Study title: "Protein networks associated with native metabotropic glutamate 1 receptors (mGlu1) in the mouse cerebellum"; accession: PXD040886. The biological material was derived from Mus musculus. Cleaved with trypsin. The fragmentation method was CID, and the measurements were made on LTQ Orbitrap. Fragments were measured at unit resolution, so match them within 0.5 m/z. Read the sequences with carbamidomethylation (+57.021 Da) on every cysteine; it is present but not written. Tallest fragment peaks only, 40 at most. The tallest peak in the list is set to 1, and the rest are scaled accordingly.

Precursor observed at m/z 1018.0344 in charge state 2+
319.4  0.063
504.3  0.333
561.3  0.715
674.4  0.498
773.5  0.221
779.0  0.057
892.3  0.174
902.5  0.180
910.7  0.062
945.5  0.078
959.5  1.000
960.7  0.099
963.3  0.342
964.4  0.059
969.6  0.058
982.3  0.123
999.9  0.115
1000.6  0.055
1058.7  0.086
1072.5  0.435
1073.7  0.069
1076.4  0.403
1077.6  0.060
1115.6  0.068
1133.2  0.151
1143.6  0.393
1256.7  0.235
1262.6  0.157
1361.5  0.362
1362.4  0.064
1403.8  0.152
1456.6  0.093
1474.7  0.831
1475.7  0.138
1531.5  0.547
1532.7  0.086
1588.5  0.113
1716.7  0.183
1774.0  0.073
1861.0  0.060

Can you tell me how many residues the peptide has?
It has 20 residues.

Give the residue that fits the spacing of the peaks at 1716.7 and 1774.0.
The peaks are 57.3 apart, matching glycine (G) with residue mass 57.0.

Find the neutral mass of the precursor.
The m/z less the proton mass (1.00728), all multiplied by 2, is 2034.054 Da.

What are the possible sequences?
DFLGQAFLALGEVIGGQGSR - 99%

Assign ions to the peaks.
y3 = 319.4 | y5 = 504.3 | y6 or b5 = 561.3 | y7 = 674.4 | y8 = 773.5 | b8 = 892.3 | y9 = 902.5 | b9-18 = 945.5 | y10 = 959.5 | b9 = 963.3 | b9+i = 964.4 | b10-18 = 1058.7 | y11 = 1072.5 | b10 = 1076.4 | b10+i = 1077.6 | b11-18 = 1115.6 | y12 = 1143.6 | y13 = 1256.7 | b12 = 1262.6 | b13 = 1361.5 | b13+i = 1362.4 | y14 = 1403.8 | b14-18 or y15-18 = 1456.6 | y15 = 1474.7 | y15+i = 1475.7 | b15 = 1531.5 | b15+i = 1532.7 | b17 = 1716.7 | b18 = 1774.0 | b19 = 1861.0

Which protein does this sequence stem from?
Copine-9 (Cpne9, Q1RLL3), residues 101 to 120.